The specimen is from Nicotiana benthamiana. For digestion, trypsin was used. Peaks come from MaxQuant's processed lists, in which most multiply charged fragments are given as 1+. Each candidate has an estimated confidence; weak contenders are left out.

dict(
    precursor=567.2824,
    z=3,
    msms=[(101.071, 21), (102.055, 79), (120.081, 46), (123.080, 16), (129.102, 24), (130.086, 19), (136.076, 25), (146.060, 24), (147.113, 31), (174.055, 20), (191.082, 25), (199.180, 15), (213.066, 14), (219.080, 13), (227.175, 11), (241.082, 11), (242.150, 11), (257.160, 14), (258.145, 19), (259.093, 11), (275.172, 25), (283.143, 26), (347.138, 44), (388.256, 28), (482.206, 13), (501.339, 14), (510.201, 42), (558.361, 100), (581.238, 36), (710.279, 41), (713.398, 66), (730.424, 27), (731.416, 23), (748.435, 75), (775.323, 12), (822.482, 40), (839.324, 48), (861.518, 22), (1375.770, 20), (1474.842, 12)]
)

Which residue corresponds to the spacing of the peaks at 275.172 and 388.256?
The gap comes to 113.084. The residue that fits is leucine or isoleucine (L/I), residue mass 113.084.

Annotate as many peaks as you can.
| m/z | ion |
|---|---|
| 558.36 | y_5 |
| 102.06 | imm E |
| 748.44 | y_6 |
| 839.32 | b_7 |
| 347.14 | b_3 |
| 510.20 | b_4 |
| 710.28 | b_6 |
| 581.24 | b_5 |
| 147.11 | y_1 |
| 388.26 | y_3 |
| 275.17 | y_2 |
| 136.08 | imm Y |
| 129.10 | y_1-18 |
| 731.42 | y_6-17 |
| 861.52 | y_7 |
| 101.07 | imm Q |
| 130.09 | y_1-17 |
| 258.15 | y_2-17 |
| 199.18 | int LL-28 |
| 501.34 | y_4 |
| 257.16 | y_2-18 |
| 219.08 | b_2 |
| 482.21 | a_4 |
| 775.32 | b_7-64 |
| 227.18 | int LL |
| 242.15 | int LQ |
| 241.08 | int EE-18 |
| 259.09 | int EE |

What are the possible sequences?
M(ox)AQYAEELW(kyn)GLLQK
Confidence: high

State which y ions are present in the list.
y1, y2, y3, y4, y5, y6 and y7.

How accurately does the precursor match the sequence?
The m/z should be 567.2835 in theory, so the error is -2.0 ppm.